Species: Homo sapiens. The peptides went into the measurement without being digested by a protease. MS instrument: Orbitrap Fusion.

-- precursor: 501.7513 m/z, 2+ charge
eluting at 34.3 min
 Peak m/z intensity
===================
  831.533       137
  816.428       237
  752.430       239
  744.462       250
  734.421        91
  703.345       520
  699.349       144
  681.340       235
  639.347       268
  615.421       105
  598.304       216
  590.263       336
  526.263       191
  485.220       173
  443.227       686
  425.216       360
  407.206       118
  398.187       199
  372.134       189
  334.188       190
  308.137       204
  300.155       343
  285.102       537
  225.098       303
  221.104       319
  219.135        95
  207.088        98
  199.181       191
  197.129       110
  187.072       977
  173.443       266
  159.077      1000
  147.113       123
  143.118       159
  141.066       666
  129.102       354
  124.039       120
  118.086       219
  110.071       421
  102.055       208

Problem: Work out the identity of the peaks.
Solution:
118.086: y1 +V
219.135: y2 +T
443.227: y4 +HS
590.263: y5 +M[Oxidation]
703.345: y6 +L
816.428: y7 +L
187.072: b2 +GE
300.155: b3 +L
425.216: y4-H2O
526.263: y5-CH4SO
639.347: y6-CH4SO
752.430: y7-CH4SO
159.077: a2
207.088: internal HS-H2O
225.098: internal HS
285.102: internal M[Oxidation]H
372.134: internal M[Oxidation]HS
398.187: internal LM[Oxidation]H
485.220: internal LM[Oxidation]HS
102.055: immonium E
110.071: immonium H

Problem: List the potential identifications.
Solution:
- GELLM[Oxidation]HSTV	0.99

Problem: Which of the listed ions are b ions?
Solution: b2 and b3.

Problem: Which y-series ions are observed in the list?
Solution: y1, y2, y4, y5, y6 and y7.

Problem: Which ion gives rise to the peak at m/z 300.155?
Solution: Ion b3 is the peak at m/z 300.155: the first 3 residues (GEL), charge 1+.